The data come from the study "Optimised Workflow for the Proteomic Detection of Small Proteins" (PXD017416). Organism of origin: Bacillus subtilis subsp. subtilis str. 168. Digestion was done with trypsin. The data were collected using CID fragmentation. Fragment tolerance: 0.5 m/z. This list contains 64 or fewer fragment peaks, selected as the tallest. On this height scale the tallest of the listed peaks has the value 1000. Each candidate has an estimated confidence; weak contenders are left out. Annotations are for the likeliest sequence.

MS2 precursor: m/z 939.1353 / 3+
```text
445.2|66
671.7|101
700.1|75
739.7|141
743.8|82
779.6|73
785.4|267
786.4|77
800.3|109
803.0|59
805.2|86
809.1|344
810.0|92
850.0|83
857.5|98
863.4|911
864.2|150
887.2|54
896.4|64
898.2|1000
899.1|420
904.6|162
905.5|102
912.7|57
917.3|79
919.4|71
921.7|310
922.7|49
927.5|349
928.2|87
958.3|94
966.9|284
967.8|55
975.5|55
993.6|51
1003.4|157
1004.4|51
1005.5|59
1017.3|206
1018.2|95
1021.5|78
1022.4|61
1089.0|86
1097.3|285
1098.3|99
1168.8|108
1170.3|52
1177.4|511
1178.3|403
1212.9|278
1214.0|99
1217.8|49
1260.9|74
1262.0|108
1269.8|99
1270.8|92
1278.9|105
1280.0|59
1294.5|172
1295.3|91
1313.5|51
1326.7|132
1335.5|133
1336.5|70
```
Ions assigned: 671.7: y12^2 | 743.8: y14^2 +SG | 800.3: y15^2 +L | 898.2: y17^2 +PV | 966.9: y18^2 +H | 1017.3: y19^2 +T | 1097.3: y20^2 +C(cam) | 1177.4: y21^2 +C(cam) | 785.4: y21^3 | 1212.9: y22^2 +A | 809.1: y22^3 | 1294.5: y23^2 +Y | 863.4: y23^3 | 896.4: y24^3 +V | 1021.5: b8 | 1278.9: b23^2 | 445.2: b4-H2O | 1003.4: b8-H2O | 1269.8: b23-H2O^2 | 1004.4: b8-H2O M+1 | 1022.4: b8 M+1
Proposed peptide: EVYAC(cam)C(cam)THPVLSGPAVERINNSTIK
Estimated confidence: firm, 99%
Runners-up: none
Formula: C120H195N35O39S2
Theoretical neutral mass: 2814.3793 Da
Share of listed intensity explained: 52%
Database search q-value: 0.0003
From protein: Ribose-phosphate pyrophosphokinase (prs, P14193)
Location: 247-271
Protein's organism: Bacillus subtilis
Neutral mass: 2814.384 Da